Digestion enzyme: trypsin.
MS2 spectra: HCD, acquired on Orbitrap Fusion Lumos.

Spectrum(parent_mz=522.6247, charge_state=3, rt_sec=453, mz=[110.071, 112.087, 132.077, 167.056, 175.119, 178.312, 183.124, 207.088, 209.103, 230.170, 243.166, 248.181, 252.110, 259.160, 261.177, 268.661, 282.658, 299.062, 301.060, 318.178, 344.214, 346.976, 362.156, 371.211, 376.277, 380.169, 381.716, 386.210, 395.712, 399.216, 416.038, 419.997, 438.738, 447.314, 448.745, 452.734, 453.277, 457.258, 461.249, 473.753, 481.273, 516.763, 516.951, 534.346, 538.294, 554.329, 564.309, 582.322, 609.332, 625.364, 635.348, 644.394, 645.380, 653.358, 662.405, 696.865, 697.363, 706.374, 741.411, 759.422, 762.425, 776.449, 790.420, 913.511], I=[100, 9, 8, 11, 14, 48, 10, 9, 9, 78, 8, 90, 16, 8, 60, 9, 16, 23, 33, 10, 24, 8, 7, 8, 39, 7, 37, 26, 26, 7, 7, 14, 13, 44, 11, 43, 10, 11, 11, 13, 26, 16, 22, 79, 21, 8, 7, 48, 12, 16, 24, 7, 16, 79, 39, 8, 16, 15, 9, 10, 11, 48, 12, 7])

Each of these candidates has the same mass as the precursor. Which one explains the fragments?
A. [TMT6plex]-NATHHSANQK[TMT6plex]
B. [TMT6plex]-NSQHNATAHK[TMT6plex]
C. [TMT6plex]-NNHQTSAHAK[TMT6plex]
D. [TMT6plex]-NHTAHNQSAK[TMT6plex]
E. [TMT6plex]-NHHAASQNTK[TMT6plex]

Choice D ([TMT6plex]-NHTAHNQSAK[TMT6plex]). How many b and y ions does each candidate match? 8 for A, 2 for B, 3 for C, 15 for D and 3 for E.

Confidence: 99%
Ion assignments: 110.071 is imm. H; 209.103 is AH internal; 230.170 is cleaved tag; 252.110 is HN internal; 259.160 is y3-17^2; 282.658 is b3-18^2; 318.178 is b4-18^2; 344.214 is b1; 376.277 is y1; 380.169 is HNQ internal; 395.712 is b5^2; 447.314 is y2; 448.745 is y6-17^2; 452.734 is b6^2; 453.277 is a2; 457.258 is y6^2; 481.273 is b2; 516.763 is b7^2; 516.951 is precursor-17^3; 534.346 is y3; 554.329 is a3; 564.309 is b3-18; 582.322 is b3; 625.364 is a4; 635.348 is b4-18; 644.394 is y4-18; 645.380 is y4-17; 653.358 is b4; 662.405 is y4; 759.422 is y5-17; 762.425 is a5; 776.449 is y5; 790.420 is b5; 913.511 is y6